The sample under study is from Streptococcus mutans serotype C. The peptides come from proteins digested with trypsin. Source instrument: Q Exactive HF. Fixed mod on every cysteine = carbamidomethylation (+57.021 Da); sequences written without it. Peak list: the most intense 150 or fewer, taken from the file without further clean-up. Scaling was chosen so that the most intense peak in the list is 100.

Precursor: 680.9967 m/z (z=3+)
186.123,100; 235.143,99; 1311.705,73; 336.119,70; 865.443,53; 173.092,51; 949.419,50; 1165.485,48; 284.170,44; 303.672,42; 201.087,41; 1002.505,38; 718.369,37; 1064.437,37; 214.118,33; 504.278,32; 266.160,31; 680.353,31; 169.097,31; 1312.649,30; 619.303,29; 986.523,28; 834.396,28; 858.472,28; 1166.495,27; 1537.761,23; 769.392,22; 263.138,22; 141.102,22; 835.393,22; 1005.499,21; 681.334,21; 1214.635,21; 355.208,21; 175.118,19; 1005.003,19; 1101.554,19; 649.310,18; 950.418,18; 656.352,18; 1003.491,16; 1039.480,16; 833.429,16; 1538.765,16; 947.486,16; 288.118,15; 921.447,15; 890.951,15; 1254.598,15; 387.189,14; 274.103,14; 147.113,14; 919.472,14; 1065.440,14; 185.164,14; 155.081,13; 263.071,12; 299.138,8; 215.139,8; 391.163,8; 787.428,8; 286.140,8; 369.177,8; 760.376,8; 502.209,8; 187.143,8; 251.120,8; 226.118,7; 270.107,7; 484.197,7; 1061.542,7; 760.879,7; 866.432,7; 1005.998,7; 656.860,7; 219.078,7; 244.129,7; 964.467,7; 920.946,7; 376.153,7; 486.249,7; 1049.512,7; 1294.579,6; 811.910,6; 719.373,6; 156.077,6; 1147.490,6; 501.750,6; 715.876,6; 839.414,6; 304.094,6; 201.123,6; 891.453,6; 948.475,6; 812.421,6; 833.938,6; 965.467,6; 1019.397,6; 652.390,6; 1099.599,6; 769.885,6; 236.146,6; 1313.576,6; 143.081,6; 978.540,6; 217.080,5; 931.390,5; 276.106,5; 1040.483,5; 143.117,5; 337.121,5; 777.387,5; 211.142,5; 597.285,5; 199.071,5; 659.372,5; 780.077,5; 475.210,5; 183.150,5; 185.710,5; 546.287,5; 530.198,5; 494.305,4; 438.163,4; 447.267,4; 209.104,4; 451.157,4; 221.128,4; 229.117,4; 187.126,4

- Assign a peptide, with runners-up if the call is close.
  #1 AESMSSHPLVHFVDSLER | firm, 99%

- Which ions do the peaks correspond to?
  173.092: a2
175.118: y1
201.087: b2
244.129: y4-NH3²⁺
270.107: b3-H2O
288.118: b3
447.267: int(HPLV)
501.750: y8²⁺
504.278: y4
619.303: y5
656.352: y11²⁺
715.876: y12-H2O²⁺
718.369: y6
719.373: y6 isotope
811.910: y14²⁺
865.443: y7
920.946: y16²⁺
1002.505: y8
1039.480: b10
1040.483: b10 isotope
1101.554: y9
1214.635: y10
1311.705: y11
Likely interfering peptide: VYYGDMFTDDGQYMAHK, 3+, precursor 680.95. Ions: y1 147.113, b2 263.138, y2 284.170, y3 355.208, y4 486.249, y5 649.310, y8 949.419, y9 1064.437, y10 1165.485